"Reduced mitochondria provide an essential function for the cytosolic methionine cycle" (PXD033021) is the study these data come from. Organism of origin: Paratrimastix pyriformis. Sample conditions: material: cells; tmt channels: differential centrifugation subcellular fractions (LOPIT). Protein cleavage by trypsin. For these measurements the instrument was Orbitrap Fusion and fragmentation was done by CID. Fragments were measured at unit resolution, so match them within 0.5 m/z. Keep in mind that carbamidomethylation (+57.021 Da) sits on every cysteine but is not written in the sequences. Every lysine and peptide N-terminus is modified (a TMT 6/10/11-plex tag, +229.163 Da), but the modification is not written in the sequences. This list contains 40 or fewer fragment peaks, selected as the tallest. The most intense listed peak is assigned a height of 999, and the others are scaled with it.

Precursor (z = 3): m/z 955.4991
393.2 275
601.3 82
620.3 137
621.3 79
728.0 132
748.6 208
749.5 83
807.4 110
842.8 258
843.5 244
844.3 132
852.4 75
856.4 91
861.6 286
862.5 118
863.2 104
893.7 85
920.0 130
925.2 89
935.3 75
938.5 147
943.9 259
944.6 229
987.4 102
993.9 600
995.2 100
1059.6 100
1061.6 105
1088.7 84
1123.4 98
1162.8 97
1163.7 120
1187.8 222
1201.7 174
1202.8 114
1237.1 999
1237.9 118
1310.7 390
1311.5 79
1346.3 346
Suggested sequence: LEDGDVETLSGGGATATTVLQQVFAR
How sure: 90%
Runners-up: none close
Elemental formula: C120[13C]4H203N32[15N]O44
Precursor error: -0.4 ppm
Bond coverage: 9 of 25
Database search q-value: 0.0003
Protein match: Nucleolar 27S pre-rRNA processing Urb2/Npa2 C-terminal domain-containing protein (PAPYR_2978, A0ABQ8USQ2)
Protein positions: 363-388
Species: Paratrimastix pyriformis
Stretches of unproven order: L1-E7, S10-A16, T18-V19, Q22-V23, F24-R26
Assigned peaks:
- 993.9: b19-18^2
- 861.6: y7
- 393.2: y3
- 748.6: y6
- 1201.7: b9
- 620.3: y5
- 862.5: y7 13C
- 1202.8: b9 13C
- 807.4: b15-18^2
- 1061.6: y9
- 987.4: b7
- 995.2: y20-18^2
- 1123.4: b21^2
- 1162.8: y10
- 893.7: b17-18^2
- 1088.7: b8
- 749.5: y6 13C
- 852.4: b16^2